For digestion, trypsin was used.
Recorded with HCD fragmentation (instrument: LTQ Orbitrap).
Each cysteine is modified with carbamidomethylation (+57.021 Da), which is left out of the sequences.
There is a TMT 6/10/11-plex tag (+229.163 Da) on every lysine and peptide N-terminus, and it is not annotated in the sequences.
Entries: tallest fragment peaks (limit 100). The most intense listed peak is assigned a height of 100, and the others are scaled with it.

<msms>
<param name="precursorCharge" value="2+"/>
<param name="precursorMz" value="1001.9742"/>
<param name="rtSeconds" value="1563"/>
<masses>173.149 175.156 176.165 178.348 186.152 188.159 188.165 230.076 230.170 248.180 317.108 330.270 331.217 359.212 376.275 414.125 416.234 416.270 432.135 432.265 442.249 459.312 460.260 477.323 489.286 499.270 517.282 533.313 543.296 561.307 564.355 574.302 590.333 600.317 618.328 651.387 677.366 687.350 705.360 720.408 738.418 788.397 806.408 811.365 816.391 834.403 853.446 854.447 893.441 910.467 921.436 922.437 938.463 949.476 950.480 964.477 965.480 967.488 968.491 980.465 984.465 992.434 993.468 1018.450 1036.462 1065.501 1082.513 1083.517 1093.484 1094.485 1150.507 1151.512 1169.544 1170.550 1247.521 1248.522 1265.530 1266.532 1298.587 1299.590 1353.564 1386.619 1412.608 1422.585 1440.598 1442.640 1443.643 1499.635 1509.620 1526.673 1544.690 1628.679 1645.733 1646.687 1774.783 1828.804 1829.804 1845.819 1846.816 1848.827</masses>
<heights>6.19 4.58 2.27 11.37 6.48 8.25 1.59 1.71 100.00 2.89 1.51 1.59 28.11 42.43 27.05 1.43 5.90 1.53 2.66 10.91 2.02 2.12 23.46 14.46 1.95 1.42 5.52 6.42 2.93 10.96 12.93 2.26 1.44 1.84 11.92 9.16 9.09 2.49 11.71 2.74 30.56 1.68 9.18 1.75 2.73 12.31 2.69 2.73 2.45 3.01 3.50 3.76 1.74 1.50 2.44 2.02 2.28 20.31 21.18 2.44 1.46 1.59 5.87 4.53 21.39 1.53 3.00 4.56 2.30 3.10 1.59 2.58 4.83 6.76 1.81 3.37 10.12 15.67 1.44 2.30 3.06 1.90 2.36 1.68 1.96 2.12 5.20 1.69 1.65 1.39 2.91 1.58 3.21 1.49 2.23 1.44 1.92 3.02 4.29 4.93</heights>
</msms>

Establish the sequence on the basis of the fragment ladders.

From precursor m/z 1001.9742 and charge 2+, the neutral mass comes to 2001.934 Da.

y ladder as read from the C-terminus, with water plus a proton (19.018) as the base:
y1 376.275: +357.257 = K(+229.16)
y2 477.323: +101.048 = T
y3 564.355: +87.032 = S
y4 651.387: +87.032 = S
y5 738.418: +87.031 = S
y6 853.446: +115.028 = D
y7 910.467: +57.021 = G
y8 967.488: +57.021 = G
y9 1082.513: +115.025 = D
y10 1169.544: +87.031 = S
y11 1298.587: +129.043 = E
y13 1442.640: +144.053 = possibly G + S (order not shown)
MH+ - last y ion: 560.30 = a gap that this step does not resolve

b-ion series, N-terminus onward, starting at 1.007 (a proton):
b1 359.212: +358.205 = E with the terminal +229.16
b2 460.260: +101.048 = T
b3 561.307: +101.047 = T
b4 618.328: +57.021 = G
b5 705.360: +87.032 = S
b6 834.403: +129.043 = E
b7 921.436: +87.033 = S
b8 1036.462: +115.026 = D
b9 1093.484: +57.022 = G
b10 1150.507: +57.023 = G
b11 1265.530: +115.023 = D

Spectrum assigned to ETTGSESDGGDSSSTK (calc. 2001.938 Da).

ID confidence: 0.99
Identified fragments: 230.076 = DGG internal; 230.170 = whole tag; 317.108 = SDGG internal; 331.217 = a1; 359.212 = b1; 376.275 = y1; 432.265 = a2; 442.249 = b2-H2O; 459.312 = y2-H2O; 460.260 = b2; 477.323 = y2; 533.313 = a3; 543.296 = b3-H2O; 561.307 = b3; 564.355 = y3; 590.333 = a4; 600.317 = b4-H2O; 618.328 = b4; 651.387 = y4; 677.366 = a5; 687.350 = b5-H2O; 705.360 = b5; 720.408 = y5-H2O; 738.418 = y5; 806.408 = a6; 816.391 = b6-H2O; 834.403 = b6; 853.446 = y6; 854.447 = y6 13C; 893.441 = y7-NH3; 910.467 = y7; 921.436 = b7; 922.437 = b7 13C; 949.476 = y8-H2O; 967.488 = y8; 968.491 = y8 13C; 993.468 = precursor-NH3²⁺; 1018.450 = b8-H2O; 1036.462 = b8; 1082.513 = y9; 1093.484 = b9; 1094.485 = b9 13C; 1150.507 = b10; 1169.544 = y10; 1170.550 = y10 13C; 1247.521 = b11-H2O; 1265.530 = b11; 1266.532 = b11 13C; 1298.587 = y11; 1442.640 = y13; 1526.673 = y14-NH3